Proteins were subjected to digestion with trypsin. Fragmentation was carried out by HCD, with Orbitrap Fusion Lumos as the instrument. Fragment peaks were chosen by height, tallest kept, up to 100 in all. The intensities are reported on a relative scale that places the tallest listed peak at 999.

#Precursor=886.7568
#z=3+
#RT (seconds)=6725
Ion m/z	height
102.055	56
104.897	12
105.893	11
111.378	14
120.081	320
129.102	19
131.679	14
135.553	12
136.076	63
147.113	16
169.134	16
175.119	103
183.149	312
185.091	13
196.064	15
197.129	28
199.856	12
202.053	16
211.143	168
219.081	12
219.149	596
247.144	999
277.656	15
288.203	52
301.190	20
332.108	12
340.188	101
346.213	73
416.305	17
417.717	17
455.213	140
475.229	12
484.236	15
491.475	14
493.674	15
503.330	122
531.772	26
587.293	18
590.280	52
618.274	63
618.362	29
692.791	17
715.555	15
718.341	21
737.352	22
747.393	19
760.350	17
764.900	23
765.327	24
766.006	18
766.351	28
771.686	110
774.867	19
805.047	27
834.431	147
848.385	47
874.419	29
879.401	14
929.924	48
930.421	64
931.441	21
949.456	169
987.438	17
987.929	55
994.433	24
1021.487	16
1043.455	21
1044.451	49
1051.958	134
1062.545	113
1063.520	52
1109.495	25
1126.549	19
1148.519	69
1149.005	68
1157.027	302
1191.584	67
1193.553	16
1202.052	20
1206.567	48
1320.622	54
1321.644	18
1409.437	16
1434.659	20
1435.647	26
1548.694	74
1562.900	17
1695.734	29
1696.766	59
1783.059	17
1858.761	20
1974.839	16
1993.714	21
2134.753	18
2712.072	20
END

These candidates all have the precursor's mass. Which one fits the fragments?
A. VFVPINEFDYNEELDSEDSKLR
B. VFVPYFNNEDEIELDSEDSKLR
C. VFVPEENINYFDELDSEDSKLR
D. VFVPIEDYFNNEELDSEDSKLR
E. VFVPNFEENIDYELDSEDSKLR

D fits best.

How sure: 0.99
Fragment ions: 102.055: imm(E), 120.081: imm(F), 136.076: imm(Y), 169.134: int. VP-CO, 175.119: y1, 183.149: int. PI-CO, 197.129: int. VP, 211.143: int. PI, 219.149: a2, 247.144: b2, 288.203: y2, 332.108: int. DSE, 340.188: int. PIE, 346.213: b3, 416.305: y3, 417.717: y7^2+, 455.213: int. PIED, 475.229: y8^2+, 503.330: y4, 531.772: y9^2+, 587.293: y10-H2O^2+, 618.274: int. PIEDY, 618.362: y5, 747.393: y6, 766.351: y13-NH3^2+, 771.686: y19^3+, 774.867: y13^2+, 834.431: y7, 848.385: y14^2+, 929.924: y15^2+, 930.421: y15^2+ M+1, 931.441: y8-H2O, 949.456: y8, 987.438: y16^2+, 1043.455: y17-NH3^2+, 1051.958: y17^2+, 1062.545: y9, 1148.519: y19-NH3^2+, 1157.027: y19^2+, 1191.584: y10, 1206.567: y20^2+, 1320.622: y11, 1434.659: y12, 1548.694: y13